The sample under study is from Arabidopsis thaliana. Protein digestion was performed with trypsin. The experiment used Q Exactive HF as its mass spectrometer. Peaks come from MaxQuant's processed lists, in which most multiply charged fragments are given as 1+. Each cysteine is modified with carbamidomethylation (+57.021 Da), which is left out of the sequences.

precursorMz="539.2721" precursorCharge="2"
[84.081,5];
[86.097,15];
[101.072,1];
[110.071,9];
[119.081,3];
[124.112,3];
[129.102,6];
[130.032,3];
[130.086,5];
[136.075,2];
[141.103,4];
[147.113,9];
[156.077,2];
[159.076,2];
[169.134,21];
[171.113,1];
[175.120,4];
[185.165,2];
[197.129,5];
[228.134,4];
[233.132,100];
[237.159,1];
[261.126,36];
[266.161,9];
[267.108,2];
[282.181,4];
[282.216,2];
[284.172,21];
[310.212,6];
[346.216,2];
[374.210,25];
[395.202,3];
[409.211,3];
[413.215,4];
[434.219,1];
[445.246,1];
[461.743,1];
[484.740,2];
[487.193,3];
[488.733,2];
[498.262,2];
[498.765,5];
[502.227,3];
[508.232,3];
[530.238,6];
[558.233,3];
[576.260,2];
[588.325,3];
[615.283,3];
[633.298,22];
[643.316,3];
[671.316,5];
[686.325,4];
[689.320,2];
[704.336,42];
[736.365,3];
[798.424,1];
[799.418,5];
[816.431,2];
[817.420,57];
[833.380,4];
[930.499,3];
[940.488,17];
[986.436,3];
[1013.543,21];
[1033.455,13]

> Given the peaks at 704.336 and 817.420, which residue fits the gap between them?
Between the peaks lies a gap of 113.084, matching leucine or isoleucine (L/I), for which the residue mass is 113.084.

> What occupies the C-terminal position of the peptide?
K, that is, lysine.

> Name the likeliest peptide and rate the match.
{"M[Oxidation]ILAGYEHK": 0.99}

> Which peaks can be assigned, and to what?
y1 at 147.11, y2 at 284.17, y3 at 413.22, y5 at 633.30, y6 at 704.34, y7 at 817.42, y7^2 at 409.21, y8 at 930.50, b2 at 261.13, b3 at 374.21, b4 at 445.25, y1-18 at 129.10, y1-17 at 130.09, y2-18 at 266.16, y3-18 at 395.20, y5-18 at 615.28, y6-18 at 686.33, b2-64 at 197.13, b3-64 at 310.21, a2 at 233.13, a3 at 346.22, internal-EH at 267.11, internal-GYEH at 487.19, imm K-17 at 84.08, imm L/I at 86.10, imm H at 110.07, imm Y at 136.08

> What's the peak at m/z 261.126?
The ion observed at m/z 261.126 is b2. It represents the first 2 residues (MI), charge 1+.

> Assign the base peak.
The peak at m/z 233.132 is assigned to a2, which represents the first 2 residues (MI), charge 1+, minus CO.

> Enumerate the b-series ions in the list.
b2, b3 and b4.

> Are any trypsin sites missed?
No site was missed.